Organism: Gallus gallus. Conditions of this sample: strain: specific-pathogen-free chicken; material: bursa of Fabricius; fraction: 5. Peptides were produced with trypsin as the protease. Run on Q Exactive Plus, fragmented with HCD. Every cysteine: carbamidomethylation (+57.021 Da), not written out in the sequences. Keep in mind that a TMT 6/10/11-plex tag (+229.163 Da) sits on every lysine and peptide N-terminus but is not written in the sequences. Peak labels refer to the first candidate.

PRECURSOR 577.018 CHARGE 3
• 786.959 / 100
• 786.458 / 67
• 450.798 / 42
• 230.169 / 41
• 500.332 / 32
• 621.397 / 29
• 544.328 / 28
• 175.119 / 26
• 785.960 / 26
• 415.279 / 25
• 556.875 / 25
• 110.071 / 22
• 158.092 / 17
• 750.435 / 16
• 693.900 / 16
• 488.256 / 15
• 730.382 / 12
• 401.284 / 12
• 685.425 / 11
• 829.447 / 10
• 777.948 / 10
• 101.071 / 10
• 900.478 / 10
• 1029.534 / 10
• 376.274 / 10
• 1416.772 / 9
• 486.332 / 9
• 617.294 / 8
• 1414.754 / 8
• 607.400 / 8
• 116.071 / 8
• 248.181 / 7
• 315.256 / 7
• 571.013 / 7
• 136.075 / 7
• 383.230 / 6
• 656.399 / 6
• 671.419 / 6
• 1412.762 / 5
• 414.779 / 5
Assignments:
| m/z | ion |
|---|---|
| 101.071 | Q immonium |
| 158.092 | y1-17 |
| 175.119 | y1 |
| 230.169 | intact tag |
| 315.256 | a1 |
| 415.279 | b3^2 |
| 450.798 | b4^2 |
| 488.256 | y4 |
| 500.332 | b5^2 |
| 556.875 | b6^2 |
| 571.013 | prec-18^3 |
| 617.294 | y5 |
| 621.397 | b7^2 |
| 685.425 | b8^2 |
| 693.900 | y10^2 |
| 730.382 | y6 |
| 829.447 | y7 |
| 900.478 | y8 |
| 1029.534 | y9 |
Candidate: LKEAVLEQQGR
Assignment confidence: very high, 99%
Mods: only the fixed ones
Theoretical neutral mass: 1728.0300 Da
Share of listed intensity explained: 49%
Bonds covered: 9 of 10
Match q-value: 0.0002
From protein: U3 small nucleolar RNA-interacting protein 2 (RRP9, A0A8V1AIT4)
Organism: Gallus gallus